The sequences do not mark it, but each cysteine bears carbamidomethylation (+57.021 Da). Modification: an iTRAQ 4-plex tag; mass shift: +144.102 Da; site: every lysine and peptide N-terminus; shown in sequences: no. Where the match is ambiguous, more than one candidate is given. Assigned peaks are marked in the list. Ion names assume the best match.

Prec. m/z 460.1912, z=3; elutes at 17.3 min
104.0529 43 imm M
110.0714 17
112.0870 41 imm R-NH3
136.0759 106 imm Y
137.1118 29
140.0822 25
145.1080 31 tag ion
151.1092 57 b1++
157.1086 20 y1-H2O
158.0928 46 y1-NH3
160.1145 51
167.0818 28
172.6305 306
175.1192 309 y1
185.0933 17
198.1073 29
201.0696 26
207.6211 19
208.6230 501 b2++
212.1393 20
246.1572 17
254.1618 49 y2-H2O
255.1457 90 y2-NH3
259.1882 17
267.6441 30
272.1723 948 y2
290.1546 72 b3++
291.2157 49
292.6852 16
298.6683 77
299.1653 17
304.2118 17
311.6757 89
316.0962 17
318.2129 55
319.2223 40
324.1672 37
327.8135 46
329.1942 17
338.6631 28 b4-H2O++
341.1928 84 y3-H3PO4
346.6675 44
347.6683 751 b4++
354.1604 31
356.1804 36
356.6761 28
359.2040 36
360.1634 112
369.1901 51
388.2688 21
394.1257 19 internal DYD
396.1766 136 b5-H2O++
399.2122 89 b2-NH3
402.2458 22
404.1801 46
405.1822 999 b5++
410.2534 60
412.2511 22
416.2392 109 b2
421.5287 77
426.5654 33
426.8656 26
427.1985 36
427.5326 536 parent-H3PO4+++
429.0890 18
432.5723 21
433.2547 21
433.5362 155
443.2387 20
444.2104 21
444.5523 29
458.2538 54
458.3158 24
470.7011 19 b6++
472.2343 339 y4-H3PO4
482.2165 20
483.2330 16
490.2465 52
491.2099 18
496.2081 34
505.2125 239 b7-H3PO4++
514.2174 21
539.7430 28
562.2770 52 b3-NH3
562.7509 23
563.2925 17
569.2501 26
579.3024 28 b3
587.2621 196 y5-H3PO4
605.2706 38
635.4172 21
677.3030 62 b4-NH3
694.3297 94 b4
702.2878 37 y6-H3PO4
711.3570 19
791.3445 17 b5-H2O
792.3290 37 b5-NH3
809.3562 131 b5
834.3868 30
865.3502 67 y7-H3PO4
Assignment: RDYDDMS(+79.97)PR
How sure: 99%
Alternatives: nothing close
PTMs: phosphorylation on S7
Formula: C50[13C]3H84N16[15N]O22PS
Theoretical neutral mass: 1377.5506 Da
Error: +0.8 ppm
Cleavages seen: 8 of 8
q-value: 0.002
Source protein: Heterogeneous nuclear ribonucleoprotein K (HNRNPK, P61978)
Residues: 278-286
Taxon: Homo sapiens
Order not shown by the fragments: none

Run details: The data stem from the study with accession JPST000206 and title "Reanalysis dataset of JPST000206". Organism of origin: Homo sapiens. Conditions of this sample: strain: HCT116; material: cells; extract: IMAC phosphopeptide enrichment; itraq mix: metastatic clone (116, 117) and non-metastatic parent clone (114, 115). The proteins had been digested by trypsin. Acquisition instrument: LTQ Orbitrap Velos.